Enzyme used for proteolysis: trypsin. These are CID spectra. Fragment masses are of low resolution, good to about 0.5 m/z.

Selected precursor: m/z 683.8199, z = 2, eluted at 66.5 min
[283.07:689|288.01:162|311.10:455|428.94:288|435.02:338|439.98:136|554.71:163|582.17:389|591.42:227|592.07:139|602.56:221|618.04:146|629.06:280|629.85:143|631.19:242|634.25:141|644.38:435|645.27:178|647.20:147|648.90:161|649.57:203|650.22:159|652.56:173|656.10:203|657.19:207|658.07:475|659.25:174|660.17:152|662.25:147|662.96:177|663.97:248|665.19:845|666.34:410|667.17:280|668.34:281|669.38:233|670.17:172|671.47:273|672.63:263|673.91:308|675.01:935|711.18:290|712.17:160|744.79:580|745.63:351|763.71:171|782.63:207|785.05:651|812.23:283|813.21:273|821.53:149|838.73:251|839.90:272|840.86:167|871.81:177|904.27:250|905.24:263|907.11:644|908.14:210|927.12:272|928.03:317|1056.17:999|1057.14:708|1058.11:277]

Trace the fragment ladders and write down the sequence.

The neutral mass calculated from the precursor m/z 683.8199 and charge 2+ is 1365.625 Da.

The y-ion series, read from the C-terminus, with a start of 19.018 (water plus a proton):
y2 288.01: +268.99 = possibly L/I + R (order not shown)
y3 435.02: +147.01 = F
y4 582.17: +147.15 = F
y5 711.18: +129.01 = E
y6 812.23: +101.05 = T
y7 927.12: +114.89 = D
y8 1056.17: +129.05 = E
Whole peptide (MH+) minus the last y ion: 310.46 = possibly F + Y, or M(+15.99) + Y (order not shown)

Stepping through the b ions from the N-terminus, beginning from a proton (1.007):
b2 311.10: +310.09 = possibly F + Y, or M(+15.99) + Y (order not shown)
b3 439.98: +128.88 = E
b5 656.10: +216.12 = possibly D + T, or E + S (order not shown)
b6 785.05: +128.95 = E

Result: <310.09>EDTEFF<268.99>, incomplete where a mass is shown.

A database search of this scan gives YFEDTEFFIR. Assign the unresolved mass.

YF weighs 310.132, for the gap of 310.09.
IR weighs 269.185, for the gap of 268.99.
Whole peptide: calculated 1365.624 Da, measured 1365.625.

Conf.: 0.99
Explained peaks: 288.01 (y2), 435.02 (y3), 582.17 (y4), 711.18 (y5), 812.23 (y6), 927.12 (y7), 1056.17 (y8), 311.10 (b2), 439.98 (b3), 656.10 (b5), 785.05 (b6), 283.07 (a2), 675.01 (prec-H2O²⁺), 712.17 (y5+i), 1057.14 (y8+i)